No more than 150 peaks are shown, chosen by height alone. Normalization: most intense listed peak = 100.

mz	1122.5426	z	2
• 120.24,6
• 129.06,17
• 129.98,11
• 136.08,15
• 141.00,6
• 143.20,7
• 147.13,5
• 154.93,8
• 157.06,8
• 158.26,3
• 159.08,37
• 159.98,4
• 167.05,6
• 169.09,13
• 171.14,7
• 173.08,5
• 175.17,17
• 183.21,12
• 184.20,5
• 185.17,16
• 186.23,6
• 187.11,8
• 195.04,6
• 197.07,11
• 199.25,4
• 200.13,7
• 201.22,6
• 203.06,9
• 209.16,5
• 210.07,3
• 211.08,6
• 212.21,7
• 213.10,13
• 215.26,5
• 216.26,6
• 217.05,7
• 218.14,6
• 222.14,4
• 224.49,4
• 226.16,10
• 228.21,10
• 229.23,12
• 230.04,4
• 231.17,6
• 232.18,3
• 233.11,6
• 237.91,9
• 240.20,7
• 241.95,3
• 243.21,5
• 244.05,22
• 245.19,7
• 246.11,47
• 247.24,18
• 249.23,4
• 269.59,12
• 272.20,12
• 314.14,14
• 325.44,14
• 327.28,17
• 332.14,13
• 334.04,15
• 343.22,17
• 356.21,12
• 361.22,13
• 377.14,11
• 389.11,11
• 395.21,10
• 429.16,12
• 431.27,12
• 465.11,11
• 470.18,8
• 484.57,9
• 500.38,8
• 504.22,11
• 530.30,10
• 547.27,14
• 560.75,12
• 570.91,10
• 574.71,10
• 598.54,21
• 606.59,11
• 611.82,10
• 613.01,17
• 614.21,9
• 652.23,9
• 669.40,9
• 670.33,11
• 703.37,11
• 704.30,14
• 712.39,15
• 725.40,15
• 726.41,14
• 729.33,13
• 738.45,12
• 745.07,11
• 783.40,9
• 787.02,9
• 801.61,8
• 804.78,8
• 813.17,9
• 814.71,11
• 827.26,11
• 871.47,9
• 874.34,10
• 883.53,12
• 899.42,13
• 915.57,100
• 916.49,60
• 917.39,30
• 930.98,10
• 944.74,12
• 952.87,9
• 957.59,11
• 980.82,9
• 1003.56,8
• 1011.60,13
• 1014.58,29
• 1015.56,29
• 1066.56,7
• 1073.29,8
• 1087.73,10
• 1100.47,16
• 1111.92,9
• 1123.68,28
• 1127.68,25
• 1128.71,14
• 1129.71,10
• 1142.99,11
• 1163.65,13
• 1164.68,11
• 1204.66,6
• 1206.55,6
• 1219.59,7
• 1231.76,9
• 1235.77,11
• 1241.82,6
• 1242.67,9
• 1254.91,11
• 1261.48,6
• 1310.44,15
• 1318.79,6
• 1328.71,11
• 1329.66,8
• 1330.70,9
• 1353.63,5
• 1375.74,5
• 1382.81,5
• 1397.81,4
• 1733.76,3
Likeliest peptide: VQDSDGEWSLLVPDAATVDAR
Estimated probability: 99%
PTMs: none
Error: +0.0 ppm
Cleavages seen: 9 of 20
Precursor neutral mass: 2243.071 Da
Residues whose order the peaks leave open: S4-L10, P13-V18
Annotation: immonium W 159.08; y1 175.17; a2 200.13; b2-NH3 211.08; b2 228.21; y2 246.11; b3 343.22; y3 361.22; y7 or a7 703.37; b8-H2O 899.42; y9 915.57; y9 13C 916.49; y10 1014.58; y20(2+) 1073.29; b10-NH3 1100.47; y11 1127.68; y11 13C 1128.71; b12 1329.66

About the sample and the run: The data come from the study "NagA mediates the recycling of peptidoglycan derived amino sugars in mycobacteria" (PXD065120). Sample source (organism): Mycolicibacterium smegmatis. Conditions of this sample: material: whole cells; medium: Middlebrook 7H9; time: mid-exponential phase (OD600 0.8); genotype: wild type. Proteins were digested with trypsin. The instrument in this experiment was Orbitrap Fusion. MS2 resolution: low (0.5 m/z tolerance).